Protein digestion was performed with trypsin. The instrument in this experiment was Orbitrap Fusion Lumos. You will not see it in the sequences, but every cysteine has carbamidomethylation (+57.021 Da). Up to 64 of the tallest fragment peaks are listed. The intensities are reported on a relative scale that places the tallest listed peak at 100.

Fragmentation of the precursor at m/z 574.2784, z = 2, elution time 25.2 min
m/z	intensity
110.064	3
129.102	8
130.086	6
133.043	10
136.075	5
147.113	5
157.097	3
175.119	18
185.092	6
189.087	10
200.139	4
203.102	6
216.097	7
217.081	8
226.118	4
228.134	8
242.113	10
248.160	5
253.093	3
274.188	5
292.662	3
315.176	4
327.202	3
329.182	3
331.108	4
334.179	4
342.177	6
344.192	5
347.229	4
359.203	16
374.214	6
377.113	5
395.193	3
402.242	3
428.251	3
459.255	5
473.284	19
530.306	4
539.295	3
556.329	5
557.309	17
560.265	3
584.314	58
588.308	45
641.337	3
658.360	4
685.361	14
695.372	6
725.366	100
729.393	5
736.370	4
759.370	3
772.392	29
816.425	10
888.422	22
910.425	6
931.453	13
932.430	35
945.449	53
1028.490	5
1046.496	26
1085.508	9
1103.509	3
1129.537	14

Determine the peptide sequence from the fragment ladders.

Precursor at m/z 574.2784 and 2+, hence neutral mass 1146.542 Da.

y ions: C-terminus first, starting mass water plus a proton (19.018):
y1 175.119: +156.101 = R
y3 374.214: +199.095 = a mass that would fit A + Q
y4 473.284: +99.070 = V
y5 588.308: +115.024 = D
y6 725.366: +137.058 = H
y7 888.422: +163.056 = Y
y8 945.449: +57.027 = G
y9 1046.496: +101.047 = T
The gap from the last y ion to the whole peptide (MH+) is 101.05, which corresponds to T

Putting the steps together: TTGYHDV(199.095 Da)R. This is not a full sequence.

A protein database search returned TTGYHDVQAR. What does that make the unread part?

- QA: calculated 199.096, observed 199.095
The whole peptide comes to 1146.542 Da, against 1146.542 measured.

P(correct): 99%
Interpreted peaks: {"175.119": "y1", "374.214": "y3", "473.284": "y4", "588.308": "y5", "725.366": "y6", "888.422": "y7", "945.449": "y8", "1046.496": "y9", "203.102": "b2", "1028.490": "y9-H2O", "185.092": "b2-H2O", "242.113": "b3-H2O", "200.139": "internal VQ-CO", "228.134": "internal VQ", "253.093": "internal HD", "136.075": "immonium Y"}